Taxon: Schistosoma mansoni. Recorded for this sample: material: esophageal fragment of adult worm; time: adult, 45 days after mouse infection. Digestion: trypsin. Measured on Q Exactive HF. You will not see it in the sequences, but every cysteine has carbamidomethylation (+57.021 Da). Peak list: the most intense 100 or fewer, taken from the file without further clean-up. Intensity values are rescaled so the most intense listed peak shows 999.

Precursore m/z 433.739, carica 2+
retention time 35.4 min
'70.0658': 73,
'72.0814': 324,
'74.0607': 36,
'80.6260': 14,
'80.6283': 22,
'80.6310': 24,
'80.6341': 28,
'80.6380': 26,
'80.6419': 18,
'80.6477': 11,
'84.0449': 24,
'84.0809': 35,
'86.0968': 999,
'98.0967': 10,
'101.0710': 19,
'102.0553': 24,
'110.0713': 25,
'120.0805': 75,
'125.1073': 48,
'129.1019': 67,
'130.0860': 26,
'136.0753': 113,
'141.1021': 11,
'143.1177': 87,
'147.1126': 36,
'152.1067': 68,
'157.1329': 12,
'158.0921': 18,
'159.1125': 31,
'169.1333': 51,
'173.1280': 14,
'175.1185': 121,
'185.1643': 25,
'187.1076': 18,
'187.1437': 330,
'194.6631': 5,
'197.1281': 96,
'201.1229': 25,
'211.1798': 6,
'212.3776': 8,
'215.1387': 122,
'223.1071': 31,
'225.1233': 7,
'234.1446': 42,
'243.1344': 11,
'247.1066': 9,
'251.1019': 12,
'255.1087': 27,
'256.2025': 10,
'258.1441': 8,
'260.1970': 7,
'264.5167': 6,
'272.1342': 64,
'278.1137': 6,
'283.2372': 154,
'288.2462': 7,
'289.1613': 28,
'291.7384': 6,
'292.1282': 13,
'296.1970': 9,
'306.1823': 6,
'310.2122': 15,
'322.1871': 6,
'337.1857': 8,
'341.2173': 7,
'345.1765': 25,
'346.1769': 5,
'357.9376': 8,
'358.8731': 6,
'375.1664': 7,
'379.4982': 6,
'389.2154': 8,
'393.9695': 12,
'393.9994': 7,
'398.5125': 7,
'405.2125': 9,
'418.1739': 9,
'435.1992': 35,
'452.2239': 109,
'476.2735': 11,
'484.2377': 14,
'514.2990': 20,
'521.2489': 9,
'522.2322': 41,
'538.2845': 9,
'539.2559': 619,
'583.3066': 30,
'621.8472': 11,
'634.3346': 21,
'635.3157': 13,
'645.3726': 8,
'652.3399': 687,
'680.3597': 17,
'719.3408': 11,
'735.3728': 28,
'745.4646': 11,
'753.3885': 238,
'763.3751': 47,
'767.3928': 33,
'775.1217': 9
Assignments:
86.0968: immonium L/I
652.3399: y5
539.2559: y4
187.1437: a2
753.3885: y6
215.1387: b2
175.1185: y1
136.0753: immonium Y
452.2239: y3
197.1281: b2-H2O
272.1342: y2-NH3
522.2322: y4-NH3
74.0607: immonium T
223.1071: internal-SY-CO
289.1613: y2
735.3728: y6-H2O
201.1229: internal-LS
634.3346: y5-H2O
158.0921: y1-NH3
310.2122: b3-H2O
173.1280: internal-LS-CO
635.3157: y5-NH3
251.1019: internal-SY
521.2489: y4-H2O
278.1137: internal-YN
Assignment: LTLSYNR
Posterior probability: 0.99
Formula: C38H63N11O12 | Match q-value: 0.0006 | Protein: F-ATPase gamma subunit (G4LVB6) | Location: 266-272 | Taxon: Schistosoma mansoni | Precursor neutral mass: 865.463 Da | Stretches of unproven order: none